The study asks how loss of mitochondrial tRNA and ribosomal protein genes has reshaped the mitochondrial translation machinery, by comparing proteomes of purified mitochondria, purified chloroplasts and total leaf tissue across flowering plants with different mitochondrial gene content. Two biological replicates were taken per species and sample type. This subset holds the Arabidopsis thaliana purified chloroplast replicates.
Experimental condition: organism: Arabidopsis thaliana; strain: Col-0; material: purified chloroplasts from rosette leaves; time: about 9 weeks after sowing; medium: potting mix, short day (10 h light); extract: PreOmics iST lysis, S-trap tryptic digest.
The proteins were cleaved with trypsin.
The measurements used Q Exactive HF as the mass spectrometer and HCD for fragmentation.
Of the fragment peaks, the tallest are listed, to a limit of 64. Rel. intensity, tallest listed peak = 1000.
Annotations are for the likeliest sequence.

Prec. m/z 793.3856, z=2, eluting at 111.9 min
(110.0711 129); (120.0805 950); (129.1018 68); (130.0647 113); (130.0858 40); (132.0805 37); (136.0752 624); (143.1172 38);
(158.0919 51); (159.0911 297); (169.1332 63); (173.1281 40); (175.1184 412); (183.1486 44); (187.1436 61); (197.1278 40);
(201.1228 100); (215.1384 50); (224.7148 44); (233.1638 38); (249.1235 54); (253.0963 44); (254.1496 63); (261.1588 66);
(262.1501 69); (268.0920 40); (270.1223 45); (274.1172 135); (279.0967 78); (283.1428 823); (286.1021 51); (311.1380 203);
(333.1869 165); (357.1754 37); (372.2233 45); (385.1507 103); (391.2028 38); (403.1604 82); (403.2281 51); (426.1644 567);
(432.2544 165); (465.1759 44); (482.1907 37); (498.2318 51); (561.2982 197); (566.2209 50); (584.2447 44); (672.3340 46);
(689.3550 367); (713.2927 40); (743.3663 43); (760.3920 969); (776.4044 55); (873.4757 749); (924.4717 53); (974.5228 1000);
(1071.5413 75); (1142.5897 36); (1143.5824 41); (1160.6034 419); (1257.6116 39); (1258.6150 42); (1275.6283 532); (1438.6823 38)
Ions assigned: y(1) at 175.12, y(2) at 262.15, y(3) at 333.19, y(4) at 432.25, y(5) at 561.30, y(6) at 689.36, y(7) at 760.39, y(8) at 873.48, y(9) at 974.52, y(10) at 1160.60, y(11) at 1275.63, y(12) at 1438.68, b(2) at 311.14, b(3) at 426.16, b(5) at 713.29, y(1)-NH3 at 158.09, y(6)-NH3 at 672.33, y(7)-NH3 at 743.37, y(10)-H2O at 1142.59, y(10)-NH3 at 1143.58, y(11)-H2O at 1257.61, a(2) at 283.14, internal-TL-CO at 187.14, internal-TL-H2O at 197.13, internal-TL at 215.14, internal-YD at 279.10, internal-QEV at 357.18, internal-DWT-H2O at 385.15, internal-DWT at 403.16, internal-YDW at 465.18, internal-YDWT at 566.22, imm F at 120.08, imm Y at 136.08, imm W at 159.09, y(11)-H2O M+1 at 1258.62
Proposed peptides:
  FYDWTLAQEVASR (confidence 0.99)
PTMs: none
Precursor error: -0.4 ppm
Intensity explained: 85%
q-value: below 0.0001
Precursor neutral mass: 1584.757 Da
Residues whose order the peaks leave open: none